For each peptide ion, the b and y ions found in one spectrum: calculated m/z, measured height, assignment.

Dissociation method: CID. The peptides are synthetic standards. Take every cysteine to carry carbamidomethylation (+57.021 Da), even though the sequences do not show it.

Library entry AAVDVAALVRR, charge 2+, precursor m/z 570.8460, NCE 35
```
175.119; 800 (y1)
242.150; 200 (b3)
307.708; 200 (y5++)
331.220; 200 (y2)
343.227; 400 (y6++)
357.177; 1300 (b4)
392.761; 9999 (y7++)
430.288; 300 (y3)
450.275; 800 (y8++)
456.245; 300 (b5)
483.790; 200 (b10++)
499.809; 700 (y9++)
527.282; 900 (b6)
535.327; 300 (y10++)
543.373; 500 (y4)
598.320; 500 (b7)
614.410; 600 (y5)
685.447; 800 (y6)
711.404; 400 (b8)
784.515; 200 (y7)
810.472; 200 (b9)
899.542; 200 (y8)
966.573; 2900 (b10)
```

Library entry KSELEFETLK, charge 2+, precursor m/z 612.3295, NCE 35
```
216.134; 300 (b2)
260.197; 600 (y2)
345.177; 200 (b3)
361.245; 1200 (y3)
440.245; 400 (y7++)
458.261; 400 (b4)
482.735; 200 (b8++)
490.287; 800 (y4)
587.304; 700 (b5)
637.356; 1899 (y5)
734.372; 200 (b6)
766.398; 2099 (y6)
863.415; 1700 (b7)
879.482; 2300 (y7)
964.462; 900 (b8)
1008.525; 2900 (y8)
1077.546; 3000 (b9)
1095.557; 9999 (y9)
```

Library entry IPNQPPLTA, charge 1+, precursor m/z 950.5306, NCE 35
```
401.239; 300 (y4)
453.246; 900 (b4)
498.292; 9999 (y5)
550.298; 300 (b5)
626.351; 300 (y6)
647.351; 300 (b6)
740.394; 800 (y7)
760.435; 1200 (b7)
837.446; 900 (y8)
861.483; 2099 (b8)
```

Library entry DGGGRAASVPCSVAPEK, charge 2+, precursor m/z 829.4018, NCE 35
```
276.155; 200 (y2)
373.208; 3300 (y3)
443.200; 100 (b5)
444.245; 1600 (y4)
514.237; 200 (b6)
543.314; 300 (y5)
558.249; 100 (b12++)
585.274; 500 (b7)
630.346; 400 (y6)
643.301; 200 (b14++)
672.306; 500 (b8)
686.356; 100 (y13++)
714.867; 200 (y14++)
743.378; 1000 (y15++)
756.349; 200 (b16++)
771.374; 9999 (b9)
790.376; 300 (y7)
868.427; 200 (b10)
887.429; 4199 (y8)
986.498; 300 (y9)
1028.458; 500 (b11)
1073.530; 400 (y10)
1115.490; 400 (b12)
1144.567; 200 (y11)
1214.558; 2700 (b13)
1215.604; 1200 (y12)
1285.595; 7001 (b14)
1511.691; 300 (b16)
```

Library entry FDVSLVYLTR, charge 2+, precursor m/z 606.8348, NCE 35
```
175.119; 200 (y1)
263.103; 2199 (b2)
276.167; 2400 (y2)
362.171; 1600 (b3)
389.251; 2700 (y3)
449.203; 900 (b4)
475.787; 1000 (y8++)
552.314; 9999 (y4)
562.287; 4099 (b5)
651.382; 9701 (y5)
661.356; 3999 (b6)
764.466; 3000 (y6)
824.419; 1300 (b7)
851.499; 6601 (y7)
937.503; 1999 (b8)
950.567; 3601 (y8)
1038.551; 600 (b9)
1065.594; 300 (y9)
```

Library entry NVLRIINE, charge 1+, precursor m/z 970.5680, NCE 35
```
327.203; 700 (b3)
483.304; 3899 (b4)
596.388; 1200 (b5)
644.373; 1000 (y5)
709.472; 2300 (b6)
757.457; 1400 (y6)
823.515; 9999 (b7)
856.525; 800 (y7)
```

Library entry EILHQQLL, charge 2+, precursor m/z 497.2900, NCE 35
```
243.134; 300 (b2)
245.186; 1400 (y2)
311.171; 100 (b5++)
356.218; 100 (b3)
373.245; 100 (y3)
375.201; 600 (b6++)
376.227; 200 (y6++)
431.743; 9999 (b7++)
621.336; 300 (b5)
638.362; 400 (y5)
749.394; 2199 (b6)
751.446; 800 (y6)
862.478; 2199 (b7)
```

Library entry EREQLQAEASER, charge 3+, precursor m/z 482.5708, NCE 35
```
175.119; 300 (y1)
231.619; 200 (y4++)
272.130; 300 (b4++)
286.151; 600 (b2)
296.140; 500 (y5++)
304.162; 800 (y2)
328.672; 1800 (b5++)
331.659; 2500 (y6++)
391.194; 4599 (y3)
392.701; 6201 (b6++)
395.688; 1899 (y7++)
415.194; 300 (b3)
428.220; 4899 (b7++)
452.230; 700 (y8++)
462.231; 7201 (y4)
492.741; 1200 (b8++)
528.259; 3100 (b9++)
543.252; 1100 (b4)
571.775; 600 (b10++)
591.273; 6098 (y5)
636.297; 200 (b11++)
656.336; 1899 (b5)
658.831; 100 (y11++)
662.310; 9999 (y6)
784.395; 1600 (b6)
790.369; 1200 (y7)
855.432; 700 (b7)
```

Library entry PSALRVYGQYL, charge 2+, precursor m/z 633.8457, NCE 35
```
256.129; 200 (b3)
263.161; 100 (b5++)
295.165; 3501 (y2)
369.213; 200 (b4)
394.227; 100 (b7++)
423.224; 200 (y3)
449.743; 100 (y7++)
480.245; 800 (y4)
486.767; 4299 (b9++)
525.314; 1200 (b5)
541.803; 300 (y9++)
568.298; 9999 (b10++)
585.319; 700 (y10++)
624.383; 8100 (b6)
643.309; 400 (y5)
742.377; 500 (y6)
787.446; 3798 (b7)
844.468; 800 (b8)
898.478; 700 (y7)
972.526; 5698 (b9)
1011.562; 500 (y8)
1082.599; 500 (y9)
1135.589; 500 (b10)
1169.631; 300 (y10)
```